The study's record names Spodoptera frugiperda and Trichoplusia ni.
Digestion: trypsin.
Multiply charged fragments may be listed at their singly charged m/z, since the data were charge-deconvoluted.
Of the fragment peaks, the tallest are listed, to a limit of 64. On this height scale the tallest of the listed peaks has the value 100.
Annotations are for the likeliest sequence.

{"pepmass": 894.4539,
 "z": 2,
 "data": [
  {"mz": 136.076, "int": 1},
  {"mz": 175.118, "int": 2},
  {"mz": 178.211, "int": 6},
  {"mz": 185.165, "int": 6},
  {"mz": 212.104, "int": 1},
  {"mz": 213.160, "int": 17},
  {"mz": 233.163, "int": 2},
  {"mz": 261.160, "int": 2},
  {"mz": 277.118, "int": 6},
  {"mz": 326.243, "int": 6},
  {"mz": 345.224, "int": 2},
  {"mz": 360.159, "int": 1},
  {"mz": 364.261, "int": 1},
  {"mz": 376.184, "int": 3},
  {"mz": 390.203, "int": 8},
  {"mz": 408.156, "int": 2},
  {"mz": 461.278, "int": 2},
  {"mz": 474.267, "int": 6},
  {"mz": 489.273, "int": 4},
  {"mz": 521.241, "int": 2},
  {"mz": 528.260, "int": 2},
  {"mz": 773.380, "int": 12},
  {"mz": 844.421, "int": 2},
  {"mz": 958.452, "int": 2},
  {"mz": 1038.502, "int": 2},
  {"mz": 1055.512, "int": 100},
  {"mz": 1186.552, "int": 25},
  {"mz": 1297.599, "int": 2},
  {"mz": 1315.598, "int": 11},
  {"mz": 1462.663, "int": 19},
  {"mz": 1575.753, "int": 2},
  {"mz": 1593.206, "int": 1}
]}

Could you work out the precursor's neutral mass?
1786.893 Da. Working: subtract the proton mass 1.00728 from the m/z, then multiply by 2.

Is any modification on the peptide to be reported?
The answer is no.

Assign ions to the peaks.
- y1 +R, 175.12
- y3 +AV, 345.22
- y4 +E, 474.27
- y7 +PSD, 773.38
- y8 +A, 844.42
- y9 +N, 958.45
- y10 +P, 1055.51
- y10(2+), 528.26
- y11 +M, 1186.55
- y12 +E, 1315.60
- y13 +F, 1462.66
- y14 +I, 1575.75
- b2 +VL, 213.16
- b3 +I, 326.24
- b12-NH3, 1297.60
- a2, 185.17
- int PN, 212.10
- int IF-CO, 233.16
- int IF, 261.16
- int FE, 277.12
- int IFE, 390.20
- int FEM, 408.16
- int IFEM, 521.24

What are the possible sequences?
VLIFEMPNAPSDEAVR - 99%

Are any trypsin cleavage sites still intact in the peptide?
Missed cleavages: none.